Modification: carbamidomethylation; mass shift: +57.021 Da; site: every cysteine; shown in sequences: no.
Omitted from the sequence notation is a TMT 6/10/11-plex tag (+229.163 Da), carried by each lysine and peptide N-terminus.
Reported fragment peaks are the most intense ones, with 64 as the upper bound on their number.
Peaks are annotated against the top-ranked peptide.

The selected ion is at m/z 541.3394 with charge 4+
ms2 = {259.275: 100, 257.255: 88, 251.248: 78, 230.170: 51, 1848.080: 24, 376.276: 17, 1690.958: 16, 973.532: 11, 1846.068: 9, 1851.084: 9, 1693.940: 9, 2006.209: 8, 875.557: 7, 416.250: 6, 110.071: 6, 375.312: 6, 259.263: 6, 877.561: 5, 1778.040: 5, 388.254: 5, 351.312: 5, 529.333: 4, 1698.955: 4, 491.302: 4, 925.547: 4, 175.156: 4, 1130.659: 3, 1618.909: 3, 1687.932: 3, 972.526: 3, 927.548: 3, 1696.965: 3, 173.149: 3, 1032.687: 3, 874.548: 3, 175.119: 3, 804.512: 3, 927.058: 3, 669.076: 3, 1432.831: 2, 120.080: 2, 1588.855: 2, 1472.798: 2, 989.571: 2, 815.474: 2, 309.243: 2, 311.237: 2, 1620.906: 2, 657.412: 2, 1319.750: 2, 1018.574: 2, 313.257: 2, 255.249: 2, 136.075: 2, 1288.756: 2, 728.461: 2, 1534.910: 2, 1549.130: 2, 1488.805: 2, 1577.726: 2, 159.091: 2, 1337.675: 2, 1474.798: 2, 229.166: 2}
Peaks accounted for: y1 = 376.276, y2 = 491.302, y5 = 1032.687, b1 = 416.250, b2 = 529.333, b5 = 1130.659, a1 = 388.254, imm W = 159.091, intact tag = 230.170
Matches:
1. WLKEDALKDK (prob. 0.90)
Calculated monoisotopic mass: 2161.3282 Da; Precursor error: +0.1 ppm; Precursor neutral mass: 2161.328 Da; Residues the ladder does not order: K3-D5, A6-K8

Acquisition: Source organism: Mytilus galloprovincialis. Sample conditions: run type: fraction series; material: gills; mixed conditions: control, solvent control (acetone) and TDCPP 10 µg/L at 7 and 28 days; extract: high pH reversed-phase peptide fraction; fraction: fraction 6. The protease used was trypsin. Measurements were performed with LTQ Orbitrap Elite as the instrument.